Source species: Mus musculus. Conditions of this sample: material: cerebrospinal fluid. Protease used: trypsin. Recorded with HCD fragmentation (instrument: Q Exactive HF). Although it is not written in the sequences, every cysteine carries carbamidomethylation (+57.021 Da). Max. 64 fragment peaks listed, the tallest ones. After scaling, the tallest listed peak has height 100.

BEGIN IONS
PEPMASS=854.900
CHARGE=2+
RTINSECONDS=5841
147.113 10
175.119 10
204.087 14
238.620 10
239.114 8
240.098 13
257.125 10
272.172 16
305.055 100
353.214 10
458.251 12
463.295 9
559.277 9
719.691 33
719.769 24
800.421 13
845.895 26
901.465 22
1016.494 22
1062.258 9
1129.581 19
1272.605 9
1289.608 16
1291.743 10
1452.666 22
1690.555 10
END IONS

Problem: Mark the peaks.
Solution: 175.119 is y1, 272.172 is y2, 458.251 is y3, 800.421 is y6, 901.465 is y7, 1016.494 is y8, 1129.581 is y9, 1289.608 is y10, 1452.666 is y11, 257.125 is b2, 239.114 is b2-H2O, 240.098 is b2-NH3, 845.895 is precursor-H2O^2+

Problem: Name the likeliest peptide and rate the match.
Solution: QQYCLDTWGVWPR
Chance of being right: 99%

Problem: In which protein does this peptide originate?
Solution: Dipeptidyl peptidase 2 (Dpp7, Q9ET22), residues 389 to 401.

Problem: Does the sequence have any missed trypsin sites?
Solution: Missed sites: 0.